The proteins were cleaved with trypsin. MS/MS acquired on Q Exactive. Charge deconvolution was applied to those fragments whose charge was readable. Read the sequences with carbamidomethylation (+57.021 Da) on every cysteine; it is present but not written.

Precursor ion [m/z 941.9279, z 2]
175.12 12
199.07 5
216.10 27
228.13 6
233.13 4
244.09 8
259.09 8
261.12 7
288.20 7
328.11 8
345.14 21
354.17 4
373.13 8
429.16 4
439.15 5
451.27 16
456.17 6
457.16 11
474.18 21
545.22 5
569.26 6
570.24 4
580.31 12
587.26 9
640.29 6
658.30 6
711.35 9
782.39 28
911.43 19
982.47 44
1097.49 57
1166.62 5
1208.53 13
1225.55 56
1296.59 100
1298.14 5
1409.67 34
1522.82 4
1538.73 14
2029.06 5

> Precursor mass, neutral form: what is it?
Mass (neutral) 1881.841 Da, computed as (m/z − 1.00728) × 2.

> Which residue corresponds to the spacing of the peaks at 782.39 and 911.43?
The residue matching the gap of 129.04 is glutamate (E), residue mass 129.04.

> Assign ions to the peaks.
m/z 175.12: y1
m/z 288.20: y2
m/z 451.27: y3
m/z 580.31: y4
m/z 711.35: y5
m/z 782.39: y6
m/z 911.43: y7
m/z 982.47: y8
m/z 1097.49: y9
m/z 1225.55: y10
m/z 1296.59: y11
m/z 1409.67: y12
m/z 1538.73: y13
m/z 216.10: b2
m/z 345.14: b3
m/z 474.18: b4
m/z 587.26: b5
m/z 658.30: b6
m/z 1208.53: y10-NH3
m/z 199.07: b2-NH3
m/z 328.11: b3-NH3
m/z 456.17: b4-H2O
m/z 457.16: b4-NH3
m/z 569.26: b5-H2O
m/z 570.24: b5-NH3
m/z 640.29: b6-H2O
m/z 244.09: int NE
m/z 259.09: int EE
m/z 373.13: int NEE

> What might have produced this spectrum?
TNEELAQDAEAMEYLR
Posterior probability: 99%
Also possible: none found

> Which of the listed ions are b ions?
b2, b3, b4, b5 and b6.

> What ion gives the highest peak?
That's y11 at m/z 1296.59, in other words the last 11 residues (AQDAEAMEYLR), charge 1+.

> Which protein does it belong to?
Uncharacterized protein (NEMVEDRAFT_v1g208016, A7S7J3), residues 558 to 573.

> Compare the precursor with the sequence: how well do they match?
With a calculated m/z of 941.9280, the error comes to -0.1 ppm.